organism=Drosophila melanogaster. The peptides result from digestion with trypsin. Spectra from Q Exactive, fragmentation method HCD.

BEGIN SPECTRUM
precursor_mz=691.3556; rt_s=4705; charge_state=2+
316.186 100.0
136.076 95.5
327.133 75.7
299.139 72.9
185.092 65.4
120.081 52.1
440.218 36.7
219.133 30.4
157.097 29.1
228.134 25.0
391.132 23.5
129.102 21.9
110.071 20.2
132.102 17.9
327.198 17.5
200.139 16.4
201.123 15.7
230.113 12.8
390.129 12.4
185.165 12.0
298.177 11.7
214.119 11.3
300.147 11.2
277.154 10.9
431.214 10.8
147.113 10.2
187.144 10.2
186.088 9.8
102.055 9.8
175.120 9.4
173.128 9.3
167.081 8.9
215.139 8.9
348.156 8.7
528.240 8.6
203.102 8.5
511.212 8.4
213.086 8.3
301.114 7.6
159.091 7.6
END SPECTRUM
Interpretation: YYLVNLNADPSL 0.99
Chemical formula: C64H96N14O20
Monoisotopic mass: 1380.6925 Da
Backbone bonds with an ion: 6 of 11
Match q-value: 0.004
Precursor neutral mass: 1380.697 Da
Cleavage: one end was not made by the enzyme
Peak assignments: y1 +L at 132.102; y2 +S at 219.133; y3 +P at 316.186; y4 +D at 431.214; b2 +YY at 327.133; b3 +L at 440.218; y2-H2O at 201.123; y3-H2O at 298.177; a2 at 299.139; internal PS-CO at 157.097; internal PS-H2O at 167.081; internal PS at 185.092; internal NA at 186.088; internal NL-CO at 200.139; internal DP at 213.086; internal VN at 214.119; internal NL at 228.134; internal YL at 277.154; internal NAD at 301.114; imm Y at 136.076